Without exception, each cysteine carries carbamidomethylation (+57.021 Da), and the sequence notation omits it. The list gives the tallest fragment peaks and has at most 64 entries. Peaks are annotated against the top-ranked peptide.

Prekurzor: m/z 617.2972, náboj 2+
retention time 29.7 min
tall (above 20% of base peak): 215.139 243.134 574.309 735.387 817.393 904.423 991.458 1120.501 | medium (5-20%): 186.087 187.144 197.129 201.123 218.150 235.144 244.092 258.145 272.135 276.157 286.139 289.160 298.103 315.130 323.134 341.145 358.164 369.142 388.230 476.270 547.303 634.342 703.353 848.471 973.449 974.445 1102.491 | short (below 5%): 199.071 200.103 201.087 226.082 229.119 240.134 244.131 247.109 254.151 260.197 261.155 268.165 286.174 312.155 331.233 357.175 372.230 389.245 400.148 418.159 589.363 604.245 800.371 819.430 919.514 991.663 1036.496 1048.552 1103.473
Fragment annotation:
* 289.160 = y2 +NR
* 388.230 = y3 +V
* 574.309 = y4 +W
* 703.353 = y5 +E
* 817.393 = y6 +N
* 904.423 = y7 +S
* 991.458 = y8 +S
* 1120.501 = y9 +E
* 243.134 = b2 +IE
* 272.135 = y2-NH3
* 800.371 = y6-NH3
* 973.449 = y8-H2O
* 1102.491 = y9-H2O
* 1103.473 = y9-NH3
* 312.155 = b3-H2O
* 215.139 = a2
* 226.082 = internal-NE-H2O
* 244.092 = internal-NE
* 418.159 = internal-ESSN
* 974.445 = y8-H2O 13C
Peptide candidates:
1. IESSNEWVNR 0.99
Modifications: none
Formula: C52H80N16O19
Theoretical neutral mass: 1232.5786 Da
Bond coverage: 8 of 9
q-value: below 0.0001
From protein: AP complex subunit beta (LMXM_36_6770, E9AUB2)
Location: 214-223
Taxon: Leishmania mexicana
Neutral mass: 1232.580 Da
Residues the ladder does not order: N9-R10

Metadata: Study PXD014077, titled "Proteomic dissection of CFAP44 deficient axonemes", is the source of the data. This sample is of Leishmania mexicana MHOM/GT/2001/U1103 origin. Digestion: trypsin. Setup: Q Exactive, HCD.